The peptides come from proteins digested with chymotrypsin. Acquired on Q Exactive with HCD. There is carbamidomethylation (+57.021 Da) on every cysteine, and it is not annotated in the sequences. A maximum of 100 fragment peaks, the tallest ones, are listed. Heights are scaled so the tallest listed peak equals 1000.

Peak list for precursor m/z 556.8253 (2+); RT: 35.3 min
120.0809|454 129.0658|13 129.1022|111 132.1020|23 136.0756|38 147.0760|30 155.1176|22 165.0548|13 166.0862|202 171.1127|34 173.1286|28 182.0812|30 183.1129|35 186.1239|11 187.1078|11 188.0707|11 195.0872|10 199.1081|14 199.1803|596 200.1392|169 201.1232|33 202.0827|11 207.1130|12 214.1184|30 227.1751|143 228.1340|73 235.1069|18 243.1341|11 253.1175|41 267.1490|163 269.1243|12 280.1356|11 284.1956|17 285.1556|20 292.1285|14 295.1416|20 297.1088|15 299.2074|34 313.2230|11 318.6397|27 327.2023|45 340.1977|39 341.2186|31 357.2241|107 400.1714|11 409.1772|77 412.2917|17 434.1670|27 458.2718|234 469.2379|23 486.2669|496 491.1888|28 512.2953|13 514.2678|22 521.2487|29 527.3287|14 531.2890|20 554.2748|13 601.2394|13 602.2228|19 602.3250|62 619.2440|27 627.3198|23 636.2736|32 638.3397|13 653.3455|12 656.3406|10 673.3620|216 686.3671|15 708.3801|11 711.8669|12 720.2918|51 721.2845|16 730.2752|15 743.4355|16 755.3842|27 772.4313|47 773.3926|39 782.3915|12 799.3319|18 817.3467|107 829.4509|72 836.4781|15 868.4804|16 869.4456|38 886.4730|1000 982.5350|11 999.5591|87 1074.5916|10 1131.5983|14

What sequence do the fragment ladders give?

For precursor m/z 556.8253 and charge 2+: neutral mass 1111.636 Da.

y ladder from the C-terminus, baseline water + proton = 19.018:
y1 132.1020: +113.0842 = L/I
y ion 531.2890: +399.1870 = a stretch of undetermined residues
y ion 602.3250: +71.0360 = A
y ion 673.3620: +71.0370 = A
y ion 772.4313: +99.0693 = V
y ion 829.4509: +57.0196 = G
y ion 886.4730: +57.0221 = G
y ion 999.5591: +113.0861 = L/I
Final y -> MH+: 113.08 = L/I

For the b series, read from the N-terminus and start from a proton (1.007):
b2 227.1751: +226.1678 = a mass that would fit L/I + L/I
b3 284.1956: +57.0205 = G
b4 341.2186: +57.0230 = G

Sequence with mass gaps: LLGGVAA{399.1870}L. L is written for L/I.

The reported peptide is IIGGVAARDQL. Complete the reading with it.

Gap 399.1870 -> RDQ (399.187)
Its calculated mass is 1111.635 Da, and the precursor gives 1111.636.

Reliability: 0.99
Peak identities: 132.1020 is y1, 171.1127 is internal-IG, 199.1803 is a2, 214.1184 is internal-GGV, 227.1751 is b2, 228.1340 is internal-IGG, 243.1341 is y2-NH3, 284.1956 is b3, 285.1556 is internal-GGVA, 313.2230 is a4, 327.2023 is internal-IGGV, 341.2186 is b4, 531.2890 is y4, 602.3250 is y5, 656.3406 is y6-NH3, 673.3620 is y6, 772.4313 is y7, 829.4509 is y8, 869.4456 is y9-NH3, 886.4730 is y9, 982.5350 is y10-NH3, 999.5591 is y10